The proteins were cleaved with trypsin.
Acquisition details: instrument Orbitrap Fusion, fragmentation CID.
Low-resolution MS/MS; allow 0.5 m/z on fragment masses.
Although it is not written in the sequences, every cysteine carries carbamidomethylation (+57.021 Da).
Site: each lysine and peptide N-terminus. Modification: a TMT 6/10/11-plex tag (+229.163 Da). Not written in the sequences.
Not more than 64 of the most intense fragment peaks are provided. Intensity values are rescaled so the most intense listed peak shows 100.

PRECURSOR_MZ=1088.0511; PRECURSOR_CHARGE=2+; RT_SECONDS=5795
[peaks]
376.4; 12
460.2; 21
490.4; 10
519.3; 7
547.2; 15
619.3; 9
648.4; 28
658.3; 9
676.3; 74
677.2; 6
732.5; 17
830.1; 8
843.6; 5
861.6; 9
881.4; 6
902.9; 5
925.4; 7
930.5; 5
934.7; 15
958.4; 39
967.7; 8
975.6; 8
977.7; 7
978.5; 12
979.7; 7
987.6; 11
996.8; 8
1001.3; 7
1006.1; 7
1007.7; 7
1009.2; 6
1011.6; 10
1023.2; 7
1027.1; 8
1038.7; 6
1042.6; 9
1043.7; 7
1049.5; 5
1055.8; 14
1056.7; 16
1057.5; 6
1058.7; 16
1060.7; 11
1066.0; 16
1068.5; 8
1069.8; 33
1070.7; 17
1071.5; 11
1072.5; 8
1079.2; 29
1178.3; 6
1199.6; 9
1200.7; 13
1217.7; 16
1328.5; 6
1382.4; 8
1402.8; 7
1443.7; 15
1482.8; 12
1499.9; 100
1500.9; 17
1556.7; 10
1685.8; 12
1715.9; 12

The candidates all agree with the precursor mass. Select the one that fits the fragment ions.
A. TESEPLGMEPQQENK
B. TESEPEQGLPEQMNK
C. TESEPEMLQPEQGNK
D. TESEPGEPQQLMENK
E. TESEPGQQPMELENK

TESEPGQQPMELENK, labeled E.

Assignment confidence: very high, 99%
Assigned peaks:
  376.4 y1
  490.4 y2
  619.3 y3
  732.5 y4
  861.6 y5
  1217.7 y8
  1402.8 y10
  1499.9 y11
  1715.9 y13
  460.2 b2
  547.2 b3
  676.3 b4
  958.4 b7
  1443.7 b11
  1556.7 b12
  1685.8 b13
  975.6 y6-NH3
  1071.5 y7-H2O
  1199.6 y8-H2O
  1200.7 y8-NH3
  1482.8 y11-NH3
  658.3 b4-H2O
  1068.5 b8-H2O
  519.3 a3
  648.4 a4
  930.5 a7
  1079.2 p-H2O(2+)
  677.2 b4 13C
  1500.9 y11 13C